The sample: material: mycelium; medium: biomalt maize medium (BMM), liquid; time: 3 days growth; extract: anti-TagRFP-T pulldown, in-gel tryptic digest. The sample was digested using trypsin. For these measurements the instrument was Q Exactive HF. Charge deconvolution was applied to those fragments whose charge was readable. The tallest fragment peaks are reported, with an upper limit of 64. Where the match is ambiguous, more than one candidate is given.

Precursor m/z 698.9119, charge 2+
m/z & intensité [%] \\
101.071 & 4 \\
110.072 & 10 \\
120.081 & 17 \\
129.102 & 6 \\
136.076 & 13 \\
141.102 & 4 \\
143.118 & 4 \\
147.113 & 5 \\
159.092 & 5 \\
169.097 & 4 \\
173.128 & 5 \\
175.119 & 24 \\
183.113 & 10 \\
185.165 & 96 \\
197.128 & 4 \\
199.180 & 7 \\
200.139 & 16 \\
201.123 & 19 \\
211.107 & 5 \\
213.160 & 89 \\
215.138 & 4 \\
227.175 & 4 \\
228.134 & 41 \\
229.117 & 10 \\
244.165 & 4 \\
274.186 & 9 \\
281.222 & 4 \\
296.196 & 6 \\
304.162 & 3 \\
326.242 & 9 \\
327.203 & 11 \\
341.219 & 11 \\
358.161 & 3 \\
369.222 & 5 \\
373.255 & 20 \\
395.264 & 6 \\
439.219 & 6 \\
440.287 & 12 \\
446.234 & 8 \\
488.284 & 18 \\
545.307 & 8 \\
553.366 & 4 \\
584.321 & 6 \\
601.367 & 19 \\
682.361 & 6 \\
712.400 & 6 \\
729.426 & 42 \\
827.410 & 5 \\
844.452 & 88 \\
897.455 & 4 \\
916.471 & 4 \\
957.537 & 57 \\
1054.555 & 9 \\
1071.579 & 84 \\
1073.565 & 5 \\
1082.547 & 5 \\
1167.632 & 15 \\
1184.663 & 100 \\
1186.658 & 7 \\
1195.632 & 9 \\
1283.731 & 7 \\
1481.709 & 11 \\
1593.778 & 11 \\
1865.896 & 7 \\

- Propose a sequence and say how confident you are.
  IVLNLDQLDVVR
Confidence: confident

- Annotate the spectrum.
  101.071: Imm-Q, 175.119: y1, 185.165: a2, 200.139: internal LN-28, 201.123: internal LD-28, 213.160: b2, 228.134: internal LN, 229.117: internal LD, 274.186: y2, 326.242: b3, 327.203: internal VLN, 341.219: internal LNL, 373.255: y3, 440.287: b4, 488.284: y4, 553.366: b5, 584.321: y10-17^2, 601.367: y5, 712.400: y6-17, 729.426: y6, 844.452: y7, 957.537: y8, 1054.555: y9-17, 1071.579: y9, 1167.632: y10-17, 1184.663: y10, 1283.731: y11

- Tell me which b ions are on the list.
  b2, b3, b4 and b5.

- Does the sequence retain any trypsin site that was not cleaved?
  Zero missed sites.

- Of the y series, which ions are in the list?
  y1, y2, y3, y4, y5, y6, y7, y8, y9, y10 and y11.